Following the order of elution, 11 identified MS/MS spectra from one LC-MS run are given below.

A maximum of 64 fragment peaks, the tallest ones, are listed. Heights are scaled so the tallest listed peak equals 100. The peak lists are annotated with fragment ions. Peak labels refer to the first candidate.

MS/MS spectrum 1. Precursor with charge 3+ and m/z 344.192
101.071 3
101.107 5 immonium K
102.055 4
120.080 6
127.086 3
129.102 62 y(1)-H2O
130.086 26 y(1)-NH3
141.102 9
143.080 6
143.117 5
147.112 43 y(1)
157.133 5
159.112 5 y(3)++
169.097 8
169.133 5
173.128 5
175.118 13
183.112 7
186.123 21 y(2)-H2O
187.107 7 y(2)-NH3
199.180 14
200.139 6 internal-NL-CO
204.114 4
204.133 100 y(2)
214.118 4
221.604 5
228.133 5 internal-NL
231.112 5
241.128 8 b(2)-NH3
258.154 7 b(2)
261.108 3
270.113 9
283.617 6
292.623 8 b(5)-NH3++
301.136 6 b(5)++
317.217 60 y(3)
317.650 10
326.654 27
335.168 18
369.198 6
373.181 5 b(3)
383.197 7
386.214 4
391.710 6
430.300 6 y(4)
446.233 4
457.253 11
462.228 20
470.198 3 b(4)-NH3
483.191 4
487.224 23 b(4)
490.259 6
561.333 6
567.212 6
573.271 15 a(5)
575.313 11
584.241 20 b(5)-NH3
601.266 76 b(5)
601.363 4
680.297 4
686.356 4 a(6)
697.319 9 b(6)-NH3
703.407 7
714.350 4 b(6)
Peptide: TRDNNLLGK (almost certain)

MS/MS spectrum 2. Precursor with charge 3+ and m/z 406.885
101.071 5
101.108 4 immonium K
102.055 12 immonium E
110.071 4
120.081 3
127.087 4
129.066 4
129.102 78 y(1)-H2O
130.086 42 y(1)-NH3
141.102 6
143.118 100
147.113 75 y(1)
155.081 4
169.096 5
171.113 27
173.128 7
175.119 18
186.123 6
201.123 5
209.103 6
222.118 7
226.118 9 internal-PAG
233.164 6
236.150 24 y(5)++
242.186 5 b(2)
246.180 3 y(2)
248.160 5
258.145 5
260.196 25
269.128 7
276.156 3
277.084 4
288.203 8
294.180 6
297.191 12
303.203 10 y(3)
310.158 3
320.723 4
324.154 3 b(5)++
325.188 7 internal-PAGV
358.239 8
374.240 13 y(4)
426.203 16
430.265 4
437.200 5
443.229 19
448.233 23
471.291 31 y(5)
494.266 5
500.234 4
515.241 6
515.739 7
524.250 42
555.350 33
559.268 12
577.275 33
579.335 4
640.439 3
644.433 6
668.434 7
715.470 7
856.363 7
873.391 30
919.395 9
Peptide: LKM(+15.99)EETPAGVK (almost certain)

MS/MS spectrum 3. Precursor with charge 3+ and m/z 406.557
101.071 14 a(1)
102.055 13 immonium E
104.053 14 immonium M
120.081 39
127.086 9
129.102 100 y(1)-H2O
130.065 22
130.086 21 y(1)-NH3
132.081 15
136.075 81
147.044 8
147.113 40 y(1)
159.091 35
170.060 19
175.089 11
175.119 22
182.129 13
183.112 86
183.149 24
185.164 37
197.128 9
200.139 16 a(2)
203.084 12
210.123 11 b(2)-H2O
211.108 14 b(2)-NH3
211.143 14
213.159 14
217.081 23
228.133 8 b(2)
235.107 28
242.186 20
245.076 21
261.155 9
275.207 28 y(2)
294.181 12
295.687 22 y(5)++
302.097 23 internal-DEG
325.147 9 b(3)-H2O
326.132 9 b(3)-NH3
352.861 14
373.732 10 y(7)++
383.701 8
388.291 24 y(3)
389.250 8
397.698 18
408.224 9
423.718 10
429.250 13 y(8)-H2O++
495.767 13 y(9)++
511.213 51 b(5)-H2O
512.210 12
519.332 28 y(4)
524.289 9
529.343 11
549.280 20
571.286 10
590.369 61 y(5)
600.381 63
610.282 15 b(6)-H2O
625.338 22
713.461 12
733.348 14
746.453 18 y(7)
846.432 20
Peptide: QVDEGVAMLKK (almost certain)

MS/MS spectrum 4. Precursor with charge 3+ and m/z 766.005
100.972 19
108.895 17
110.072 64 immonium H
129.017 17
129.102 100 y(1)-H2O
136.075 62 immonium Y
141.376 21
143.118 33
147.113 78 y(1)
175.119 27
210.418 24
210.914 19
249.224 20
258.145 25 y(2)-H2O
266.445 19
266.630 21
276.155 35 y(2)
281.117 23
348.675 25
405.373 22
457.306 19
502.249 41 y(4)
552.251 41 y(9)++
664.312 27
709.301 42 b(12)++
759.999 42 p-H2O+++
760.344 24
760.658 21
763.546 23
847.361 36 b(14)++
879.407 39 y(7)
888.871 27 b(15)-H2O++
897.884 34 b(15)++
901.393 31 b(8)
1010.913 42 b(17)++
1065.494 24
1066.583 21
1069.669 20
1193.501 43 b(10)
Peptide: RSEEEAQAYEHSFETPEEK (highly likely)

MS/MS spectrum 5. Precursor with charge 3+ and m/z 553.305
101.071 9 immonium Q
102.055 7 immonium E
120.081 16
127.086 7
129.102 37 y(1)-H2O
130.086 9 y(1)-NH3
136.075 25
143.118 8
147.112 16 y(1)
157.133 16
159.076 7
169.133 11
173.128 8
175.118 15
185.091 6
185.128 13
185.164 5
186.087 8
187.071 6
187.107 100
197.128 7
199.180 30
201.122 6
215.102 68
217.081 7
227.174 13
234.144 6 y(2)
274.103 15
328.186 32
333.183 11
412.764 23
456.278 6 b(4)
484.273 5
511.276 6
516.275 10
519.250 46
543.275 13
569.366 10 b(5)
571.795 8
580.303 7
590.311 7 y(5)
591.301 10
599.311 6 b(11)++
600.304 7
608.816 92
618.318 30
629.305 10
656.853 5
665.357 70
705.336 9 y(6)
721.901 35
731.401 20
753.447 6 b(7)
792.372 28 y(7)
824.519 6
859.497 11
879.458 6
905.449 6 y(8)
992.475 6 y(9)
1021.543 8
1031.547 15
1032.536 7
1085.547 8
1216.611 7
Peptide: LKDVIPSLSDEQVSK (highly likely)
Looks chimeric with: DVIIGQGDKLVGEASR [z=3] - 175.118 y(1); 215.102 b(2); 328.186 b(3); 519.250 y(5); 618.318 y(6); 731.401 y(7); 859.497 y(8); 1031.547 y(10)

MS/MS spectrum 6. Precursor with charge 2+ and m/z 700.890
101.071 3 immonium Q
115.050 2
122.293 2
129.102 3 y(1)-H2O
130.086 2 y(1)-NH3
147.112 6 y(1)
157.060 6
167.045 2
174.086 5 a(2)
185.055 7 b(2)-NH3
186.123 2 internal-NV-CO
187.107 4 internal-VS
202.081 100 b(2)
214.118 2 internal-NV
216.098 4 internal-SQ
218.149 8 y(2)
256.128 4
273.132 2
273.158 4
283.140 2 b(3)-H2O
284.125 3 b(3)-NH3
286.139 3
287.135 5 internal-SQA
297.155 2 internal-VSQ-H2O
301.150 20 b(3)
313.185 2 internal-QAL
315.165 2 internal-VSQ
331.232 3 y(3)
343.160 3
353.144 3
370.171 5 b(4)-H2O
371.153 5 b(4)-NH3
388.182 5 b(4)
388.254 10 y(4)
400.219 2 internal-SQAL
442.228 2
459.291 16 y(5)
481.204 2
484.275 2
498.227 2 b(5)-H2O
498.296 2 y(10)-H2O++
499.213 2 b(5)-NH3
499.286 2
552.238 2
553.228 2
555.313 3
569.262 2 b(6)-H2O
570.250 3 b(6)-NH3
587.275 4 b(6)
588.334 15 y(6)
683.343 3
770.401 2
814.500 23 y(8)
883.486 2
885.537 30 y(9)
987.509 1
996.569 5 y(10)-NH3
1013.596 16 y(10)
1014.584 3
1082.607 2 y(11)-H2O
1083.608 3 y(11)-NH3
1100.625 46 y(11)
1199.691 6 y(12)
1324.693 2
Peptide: SNVSQALLEAGLAK (almost certain)

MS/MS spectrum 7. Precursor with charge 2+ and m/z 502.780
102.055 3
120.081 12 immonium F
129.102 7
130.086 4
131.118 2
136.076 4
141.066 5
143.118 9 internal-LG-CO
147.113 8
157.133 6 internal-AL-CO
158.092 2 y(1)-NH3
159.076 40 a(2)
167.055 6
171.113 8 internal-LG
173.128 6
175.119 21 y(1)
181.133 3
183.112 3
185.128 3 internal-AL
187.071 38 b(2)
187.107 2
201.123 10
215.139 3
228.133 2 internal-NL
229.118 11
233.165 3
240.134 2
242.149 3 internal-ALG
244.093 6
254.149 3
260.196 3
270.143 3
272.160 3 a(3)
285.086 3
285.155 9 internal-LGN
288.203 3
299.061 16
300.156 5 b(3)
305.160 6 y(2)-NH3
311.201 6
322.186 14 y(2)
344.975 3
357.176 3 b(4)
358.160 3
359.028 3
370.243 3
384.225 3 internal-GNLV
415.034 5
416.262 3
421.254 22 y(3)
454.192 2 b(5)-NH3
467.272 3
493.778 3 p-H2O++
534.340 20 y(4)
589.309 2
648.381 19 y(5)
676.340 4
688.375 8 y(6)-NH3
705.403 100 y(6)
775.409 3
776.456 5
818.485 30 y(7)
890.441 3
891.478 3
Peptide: DALGNLVFR (almost certain)

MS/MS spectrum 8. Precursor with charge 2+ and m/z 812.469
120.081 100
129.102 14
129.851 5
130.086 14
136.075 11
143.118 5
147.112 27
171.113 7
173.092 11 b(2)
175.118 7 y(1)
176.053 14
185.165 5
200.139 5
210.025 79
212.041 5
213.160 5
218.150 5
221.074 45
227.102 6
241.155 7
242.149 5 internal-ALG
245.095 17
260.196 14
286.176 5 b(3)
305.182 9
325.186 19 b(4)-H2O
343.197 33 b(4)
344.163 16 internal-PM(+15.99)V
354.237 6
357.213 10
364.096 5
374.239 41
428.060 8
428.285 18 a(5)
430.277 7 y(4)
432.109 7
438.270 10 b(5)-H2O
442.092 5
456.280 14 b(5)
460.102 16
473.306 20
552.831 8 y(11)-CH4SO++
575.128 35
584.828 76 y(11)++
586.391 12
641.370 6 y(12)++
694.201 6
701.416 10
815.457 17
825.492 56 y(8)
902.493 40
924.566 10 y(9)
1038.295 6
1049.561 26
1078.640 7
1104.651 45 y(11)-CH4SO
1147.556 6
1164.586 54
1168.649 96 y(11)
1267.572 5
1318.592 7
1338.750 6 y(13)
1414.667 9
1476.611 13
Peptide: TALGLPM(+15.99)VPQAVGVVR (almost certain)

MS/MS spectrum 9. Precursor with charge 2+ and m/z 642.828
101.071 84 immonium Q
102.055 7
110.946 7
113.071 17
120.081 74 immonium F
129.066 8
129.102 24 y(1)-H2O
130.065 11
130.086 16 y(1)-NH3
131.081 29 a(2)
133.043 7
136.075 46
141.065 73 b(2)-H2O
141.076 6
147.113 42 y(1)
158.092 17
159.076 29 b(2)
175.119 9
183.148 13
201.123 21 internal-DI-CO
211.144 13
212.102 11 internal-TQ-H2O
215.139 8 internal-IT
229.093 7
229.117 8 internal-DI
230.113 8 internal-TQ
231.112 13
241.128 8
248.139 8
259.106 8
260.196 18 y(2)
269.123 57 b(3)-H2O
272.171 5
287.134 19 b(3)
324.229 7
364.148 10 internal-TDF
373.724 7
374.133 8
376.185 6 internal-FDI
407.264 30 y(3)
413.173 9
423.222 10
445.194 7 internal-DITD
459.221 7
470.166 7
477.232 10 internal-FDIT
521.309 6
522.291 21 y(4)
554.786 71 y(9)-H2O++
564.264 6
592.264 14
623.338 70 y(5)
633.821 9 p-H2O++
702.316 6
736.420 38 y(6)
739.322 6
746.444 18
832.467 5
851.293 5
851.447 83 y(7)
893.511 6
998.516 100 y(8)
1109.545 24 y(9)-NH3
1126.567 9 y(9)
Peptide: GTQFDITDFLK (almost certain)

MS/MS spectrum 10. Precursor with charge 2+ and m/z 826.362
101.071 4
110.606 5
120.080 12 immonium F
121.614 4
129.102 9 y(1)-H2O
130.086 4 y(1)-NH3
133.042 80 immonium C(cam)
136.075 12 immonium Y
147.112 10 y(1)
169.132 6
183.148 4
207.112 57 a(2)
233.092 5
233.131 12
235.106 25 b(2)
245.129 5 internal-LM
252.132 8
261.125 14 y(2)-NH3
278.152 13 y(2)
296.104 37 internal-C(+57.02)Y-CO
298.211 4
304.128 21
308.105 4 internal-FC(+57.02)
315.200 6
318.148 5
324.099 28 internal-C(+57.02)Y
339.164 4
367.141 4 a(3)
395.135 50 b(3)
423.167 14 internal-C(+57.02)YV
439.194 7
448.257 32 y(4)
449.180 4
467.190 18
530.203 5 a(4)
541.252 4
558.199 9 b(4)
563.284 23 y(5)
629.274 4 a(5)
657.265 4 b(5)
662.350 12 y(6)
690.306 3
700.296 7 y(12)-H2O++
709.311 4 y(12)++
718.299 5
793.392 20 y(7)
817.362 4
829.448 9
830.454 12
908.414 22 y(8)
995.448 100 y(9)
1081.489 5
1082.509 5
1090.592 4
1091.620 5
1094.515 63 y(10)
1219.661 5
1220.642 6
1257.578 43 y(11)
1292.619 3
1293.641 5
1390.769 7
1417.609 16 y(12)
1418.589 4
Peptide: SFC(+57.02)YVSDMVDGLMK (almost certain)

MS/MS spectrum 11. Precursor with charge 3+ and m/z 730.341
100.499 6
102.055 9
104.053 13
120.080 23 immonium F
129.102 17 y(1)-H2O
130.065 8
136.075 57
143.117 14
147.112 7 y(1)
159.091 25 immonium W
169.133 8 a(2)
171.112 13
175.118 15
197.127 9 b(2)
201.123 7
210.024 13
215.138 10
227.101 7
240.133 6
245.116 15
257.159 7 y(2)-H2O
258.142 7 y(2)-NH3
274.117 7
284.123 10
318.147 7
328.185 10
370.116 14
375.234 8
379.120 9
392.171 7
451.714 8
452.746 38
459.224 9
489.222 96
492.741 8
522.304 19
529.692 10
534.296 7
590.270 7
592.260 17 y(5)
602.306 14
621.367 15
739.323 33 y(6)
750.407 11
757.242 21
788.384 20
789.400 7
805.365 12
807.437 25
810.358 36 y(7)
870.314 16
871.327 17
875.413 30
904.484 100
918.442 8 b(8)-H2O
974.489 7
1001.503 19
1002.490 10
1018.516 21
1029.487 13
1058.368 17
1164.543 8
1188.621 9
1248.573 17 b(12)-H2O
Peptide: VPFFWGTTADGSLAFSDDQK (highly likely)

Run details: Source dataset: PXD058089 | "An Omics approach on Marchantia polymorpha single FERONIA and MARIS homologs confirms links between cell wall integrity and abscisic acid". Biological source: Marchantia polymorpha. Digestion protease: trypsin. Fragmentation by HCD; spectra measured on Q Exactive Plus.